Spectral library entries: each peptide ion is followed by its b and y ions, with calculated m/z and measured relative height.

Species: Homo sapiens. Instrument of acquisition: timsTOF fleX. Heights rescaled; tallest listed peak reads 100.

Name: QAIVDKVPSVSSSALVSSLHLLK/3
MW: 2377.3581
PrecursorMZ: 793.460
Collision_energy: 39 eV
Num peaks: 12
527.282 52 b5
791.446 84 b16++
896.556 26 y8
926.549 46 y18++
1009.640 22 y9
1033.596 100 y20++
1037.599 66 b10
1060.092 64 b21++
1080.678 46 y10
1090.138 100 y21++
1116.634 98 b22++
1167.710 84 y11

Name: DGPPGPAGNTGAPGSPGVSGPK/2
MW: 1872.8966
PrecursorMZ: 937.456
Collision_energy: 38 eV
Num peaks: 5
882.468 16 y10
953.505 72 y11
992.443 100 b12
1010.527 38 y12
1111.574 69 y13

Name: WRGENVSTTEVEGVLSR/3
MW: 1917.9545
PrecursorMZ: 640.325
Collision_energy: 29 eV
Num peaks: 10
760.384 56 y14++
829.395 31 b7
829.413 13 b15++
888.479 67 y8
930.443 100 b8
989.526 69 y9
1031.490 56 b9
1090.574 61 y10
1160.533 40 b10
1177.606 29 y11

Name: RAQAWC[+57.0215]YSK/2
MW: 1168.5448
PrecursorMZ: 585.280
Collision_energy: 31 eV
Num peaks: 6
613.320 85 b5
773.351 21 b6
936.414 100 b7
942.414 51 y7
1013.451 55 y8
1023.447 94 b8

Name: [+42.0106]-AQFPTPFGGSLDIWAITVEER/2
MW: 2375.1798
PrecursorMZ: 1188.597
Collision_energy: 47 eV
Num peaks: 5
817.441 29 y7
831.404 42 b7
888.425 11 b8
1003.521 100 y8
1032.479 27 b10

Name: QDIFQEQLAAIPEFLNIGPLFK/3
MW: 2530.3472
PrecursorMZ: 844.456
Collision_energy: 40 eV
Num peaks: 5
889.405 28 b7
1048.619 56 y9
1073.526 90 b9
1144.563 38 b10
1177.662 100 y10

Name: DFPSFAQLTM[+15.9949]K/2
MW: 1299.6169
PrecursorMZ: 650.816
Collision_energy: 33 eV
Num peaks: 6
594.256 33 b5
665.293 45 b6
707.376 16 y6
854.444 15 y7
941.476 43 y8
1038.529 100 y9

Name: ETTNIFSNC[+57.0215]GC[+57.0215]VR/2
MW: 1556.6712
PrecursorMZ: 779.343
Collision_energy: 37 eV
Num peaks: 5
852.345 100 y7
907.416 36 b8
999.414 36 y8
1067.446 67 b9
1112.498 36 y9

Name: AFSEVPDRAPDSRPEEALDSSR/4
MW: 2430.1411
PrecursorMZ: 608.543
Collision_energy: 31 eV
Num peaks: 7
502.238 62 y9++
765.363 32 y14++
777.374 69 y7
843.414 48 y15++
892.416 91 b16++
906.416 60 y8
1003.469 100 y9

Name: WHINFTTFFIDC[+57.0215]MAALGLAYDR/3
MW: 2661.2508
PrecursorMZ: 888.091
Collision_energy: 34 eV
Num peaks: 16
791.861 46 b12++
807.436 14 y7
808.384 100 y14++
857.381 61 b13++
878.473 64 y8
892.900 78 b14++
900.436 37 b7
928.418 92 b15++
949.510 75 y9
984.960 67 b16++
1013.471 70 b17++
1047.505 30 b8
1070.013 99 b18++
1080.551 55 y10
1105.532 63 b19++
1194.573 47 b9

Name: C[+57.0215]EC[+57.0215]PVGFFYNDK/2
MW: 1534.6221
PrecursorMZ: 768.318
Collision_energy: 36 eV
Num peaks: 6
850.322 62 b7
890.404 54 y7
989.473 17 y8
997.391 18 b8
1086.526 100 y9
1246.556 37 y10

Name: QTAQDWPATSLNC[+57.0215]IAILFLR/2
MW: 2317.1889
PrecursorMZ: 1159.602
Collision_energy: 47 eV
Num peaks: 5
827.368 63 b7
999.453 54 b9
1005.591 32 y8
1119.634 100 y9
1588.888 54 y14

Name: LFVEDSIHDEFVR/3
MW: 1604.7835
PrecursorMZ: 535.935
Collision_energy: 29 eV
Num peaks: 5
802.384 28 y6
915.468 48 y7
1002.500 67 y8
1117.527 41 y9
1246.570 100 y10